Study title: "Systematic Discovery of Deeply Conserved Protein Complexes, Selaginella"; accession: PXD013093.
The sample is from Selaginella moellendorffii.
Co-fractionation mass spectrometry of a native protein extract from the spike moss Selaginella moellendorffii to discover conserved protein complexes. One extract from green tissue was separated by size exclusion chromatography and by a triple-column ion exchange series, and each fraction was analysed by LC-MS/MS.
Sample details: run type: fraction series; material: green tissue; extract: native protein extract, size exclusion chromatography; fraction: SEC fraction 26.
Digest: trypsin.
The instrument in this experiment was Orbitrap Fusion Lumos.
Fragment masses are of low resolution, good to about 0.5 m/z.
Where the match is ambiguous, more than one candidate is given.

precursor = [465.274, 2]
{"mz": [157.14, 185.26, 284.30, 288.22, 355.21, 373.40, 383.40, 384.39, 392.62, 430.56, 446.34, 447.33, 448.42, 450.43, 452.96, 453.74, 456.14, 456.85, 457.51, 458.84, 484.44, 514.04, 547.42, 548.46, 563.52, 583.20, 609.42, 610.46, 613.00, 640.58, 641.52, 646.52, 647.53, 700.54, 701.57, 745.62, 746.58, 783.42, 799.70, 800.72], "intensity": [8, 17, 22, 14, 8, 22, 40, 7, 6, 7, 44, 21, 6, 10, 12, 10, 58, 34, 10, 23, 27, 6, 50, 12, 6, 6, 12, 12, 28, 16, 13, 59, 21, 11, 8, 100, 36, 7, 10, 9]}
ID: AIVVTGANGK
Confidence: 0.99
Modified residues: none; Theoretical neutral mass: 928.5342 Da; Backbone bonds with an ion: 5 of 9; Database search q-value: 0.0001; Neutral mass: 928.533 Da; Order taken from the database: A1-I2, G6-G9
Fragment annotation:
mz,ion
745.62,y8+
646.52,y7+
456.14,parent-H2O++
547.42,y6+
446.34,y5+
383.40,b4+
746.58,y8+ 13C
484.44,b5+
284.30,b3+
373.40,y8++
647.53,y7+ 13C
185.26,b2+
548.46,y6+ 13C
157.14,a2+
384.39,b4+ 13C
783.42,b9+